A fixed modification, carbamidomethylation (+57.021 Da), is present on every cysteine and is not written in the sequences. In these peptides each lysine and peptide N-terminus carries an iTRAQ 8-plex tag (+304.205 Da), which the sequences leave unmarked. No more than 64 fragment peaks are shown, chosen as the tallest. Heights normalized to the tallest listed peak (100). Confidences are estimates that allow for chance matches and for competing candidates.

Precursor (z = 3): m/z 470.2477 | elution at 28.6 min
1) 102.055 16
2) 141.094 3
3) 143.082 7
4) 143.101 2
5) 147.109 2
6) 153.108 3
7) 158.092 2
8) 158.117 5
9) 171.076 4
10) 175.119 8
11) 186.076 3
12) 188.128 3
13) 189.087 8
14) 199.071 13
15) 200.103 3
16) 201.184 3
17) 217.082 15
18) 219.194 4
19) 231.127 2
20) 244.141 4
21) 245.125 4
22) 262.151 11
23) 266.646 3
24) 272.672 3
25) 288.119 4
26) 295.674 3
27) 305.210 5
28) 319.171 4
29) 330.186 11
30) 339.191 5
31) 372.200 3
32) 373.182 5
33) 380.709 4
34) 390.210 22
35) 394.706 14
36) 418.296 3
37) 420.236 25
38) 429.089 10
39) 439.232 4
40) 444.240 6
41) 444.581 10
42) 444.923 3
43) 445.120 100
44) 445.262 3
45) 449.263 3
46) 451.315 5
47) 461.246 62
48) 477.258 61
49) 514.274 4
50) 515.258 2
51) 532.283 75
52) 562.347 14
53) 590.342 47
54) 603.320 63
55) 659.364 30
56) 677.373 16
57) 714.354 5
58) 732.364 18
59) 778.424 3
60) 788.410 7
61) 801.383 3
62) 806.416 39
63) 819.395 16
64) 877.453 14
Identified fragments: 175.119 [y1], 262.151 [y2], 390.210 [y3], 461.246 [y4], 231.127 [y4++], 532.283 [y5], 266.646 [y5++], 603.320 [y6], 732.364 [y7], 819.395 [y8], 420.236 [b1], 477.258 [b2], 590.342 [b3], 677.373 [b4], 806.416 [b5], 877.453 [b6], 158.092 [y1-NH3], 244.141 [y2-H2O], 245.125 [y2-NH3], 372.200 [y3-H2O], 373.182 [y3-NH3], 514.274 [y5-H2O], 515.258 [y5-NH3], 714.354 [y7-H2O], 801.383 [y8-H2O], 659.364 [b4-H2O], 788.410 [b5-H2O], 449.263 [a2], 562.347 [a3], 778.424 [a5], 143.082 [int(AA)], 189.087 [int(SE-CO)], 199.071 [int(SE-H2O)], 200.103 [int(AQ)], 217.082 [int(SE)], 288.119 [int(SEA)], 102.055 [imm(E)], 305.210 [cleaved tag]
Peptide: DGLSEAAAQSR, 0.99
Mods: only the fixed ones | Elemental formula: C50[13C]7H97N18[15N]O22 | Intensity explained: 75% | Bond coverage: 10 of 10 | Order taken from the database: none

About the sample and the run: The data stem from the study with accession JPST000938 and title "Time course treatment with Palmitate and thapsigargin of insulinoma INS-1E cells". The sample was taken from Rattus rattus. Sample details: material: INS-1E insulinoma cells; strain: INS-1E. enzyme=trypsin. Spectra were recorded on LTQ Orbitrap Velos using HCD fragmentation.